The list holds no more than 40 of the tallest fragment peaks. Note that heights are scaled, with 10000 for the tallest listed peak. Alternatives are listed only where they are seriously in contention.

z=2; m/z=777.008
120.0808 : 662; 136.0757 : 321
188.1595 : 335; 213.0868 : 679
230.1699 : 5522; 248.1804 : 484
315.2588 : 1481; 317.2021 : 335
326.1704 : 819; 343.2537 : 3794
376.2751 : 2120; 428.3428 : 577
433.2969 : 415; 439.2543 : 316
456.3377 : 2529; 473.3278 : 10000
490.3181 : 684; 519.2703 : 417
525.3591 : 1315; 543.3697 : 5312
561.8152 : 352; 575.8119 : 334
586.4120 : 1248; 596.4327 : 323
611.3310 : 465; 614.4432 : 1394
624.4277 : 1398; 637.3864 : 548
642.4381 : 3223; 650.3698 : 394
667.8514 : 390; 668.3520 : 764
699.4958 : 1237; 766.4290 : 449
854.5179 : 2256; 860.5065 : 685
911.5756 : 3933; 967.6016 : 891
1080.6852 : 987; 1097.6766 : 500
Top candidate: (tmt)-LISVPDILPK(tmt)
Certainty: 0.99
Theoretical neutral mass: 1552.0006 Da | Backbone bonds with an ion: 8 of 9 | Protein match: serine--tRNA ligase (SerRS-m, Q9VF85) | Species: Drosophila melanogaster | Precursor neutral mass: 1552.001 Da
Ion assignments: [(213.0868, "int(PD)"), (230.1699, "cleaved tag"), (315.2588, "a1"), (326.1704, "int(PDI)"), (343.2537, "b1"), (376.2751, "y1"), (428.3428, "a2"), (439.2543, "int(PDIL)"), (456.3377, "b2"), (473.3278, "y2"), (525.3591, "b3-H2O"), (543.3697, "b3"), (586.4120, "y3"), (614.4432, "a4"), (624.4277, "b4-H2O"), (642.4381, "b4"), (699.4958, "y4"), (854.5179, "b6"), (911.5756, "y6"), (967.6016, "b7"), (1080.6852, "b8"), (1097.6766, "y8")]

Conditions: Sample: Drosophila melanogaster. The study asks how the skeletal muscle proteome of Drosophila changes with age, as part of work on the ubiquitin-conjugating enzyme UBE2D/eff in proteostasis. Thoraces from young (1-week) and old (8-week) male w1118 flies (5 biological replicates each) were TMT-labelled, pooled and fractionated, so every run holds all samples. Conditions of this sample: run type: fraction series; strain: w1118; material: thorax (skeletal muscle), male; mixed conditions: age 1 week and 8 weeks; fraction: 12. Proteolysis: trypsin. Acquisition: HCD on Orbitrap Fusion.